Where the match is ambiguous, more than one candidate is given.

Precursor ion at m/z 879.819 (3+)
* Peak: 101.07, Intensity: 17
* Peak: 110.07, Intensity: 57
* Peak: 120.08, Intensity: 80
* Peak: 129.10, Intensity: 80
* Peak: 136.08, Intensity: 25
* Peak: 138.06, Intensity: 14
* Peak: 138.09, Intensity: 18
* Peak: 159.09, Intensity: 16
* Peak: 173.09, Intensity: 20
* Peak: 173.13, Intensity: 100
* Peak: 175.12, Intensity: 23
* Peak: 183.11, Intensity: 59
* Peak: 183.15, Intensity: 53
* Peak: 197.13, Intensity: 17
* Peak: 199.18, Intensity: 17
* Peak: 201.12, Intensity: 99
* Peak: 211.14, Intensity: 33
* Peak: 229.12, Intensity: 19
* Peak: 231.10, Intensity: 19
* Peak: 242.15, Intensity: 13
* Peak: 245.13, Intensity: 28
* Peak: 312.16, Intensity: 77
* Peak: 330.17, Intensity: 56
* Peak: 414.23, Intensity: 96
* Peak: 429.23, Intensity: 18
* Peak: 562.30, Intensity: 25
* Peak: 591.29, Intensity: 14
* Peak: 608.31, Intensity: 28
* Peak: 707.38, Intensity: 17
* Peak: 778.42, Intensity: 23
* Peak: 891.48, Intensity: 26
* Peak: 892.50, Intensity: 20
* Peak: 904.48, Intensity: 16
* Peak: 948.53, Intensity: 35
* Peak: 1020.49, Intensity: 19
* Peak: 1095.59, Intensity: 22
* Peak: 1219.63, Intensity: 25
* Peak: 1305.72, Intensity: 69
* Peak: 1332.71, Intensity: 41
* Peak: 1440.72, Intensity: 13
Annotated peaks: 414.23 (y4), 608.31 (y6), 707.38 (y7), 778.42 (y8), 948.53 (y10), 1095.59 (y11), 1305.72 (y13), 201.12 (b2), 330.17 (b3), 429.23 (b4), 1219.63 (b11), 1332.71 (b12), 229.12 (y2-17), 591.29 (y6-17), 183.11 (b2-18), 312.16 (b3-18), 173.13 (a2), 183.15 (internal LP-28), 211.14 (internal LP), 231.10 (internal TE), 242.15 (internal LQ), 562.30 (internal PDHVL), 101.07 (Q immonium), 110.07 (H immonium), 120.08 (F immonium)
Rank 1: VTEVLQTPDHVLPLFGLAVGHPANL
Confidence: 90%
PTMs: none
Elemental formula: C122H193N31O34
Explained intensity: 76%
Cleavages seen: 11 of 24
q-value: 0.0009
From protein: FMN reductase (NADPH) (nfrA1, P39605)
Precursor neutral mass: 2636.435 Da
Termini: one end was not made by the enzyme
Order taken from the database: V1-T2, L5-V11, P13-L14, G16-L17, G20-H21, P22-L25

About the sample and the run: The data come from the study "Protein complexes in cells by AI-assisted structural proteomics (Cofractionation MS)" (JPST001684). This one is from Bacillus subtilis subsp. subtilis str. 168. The sample: strain: 168. For digestion, trypsin was used. Source instrument: Q Exactive.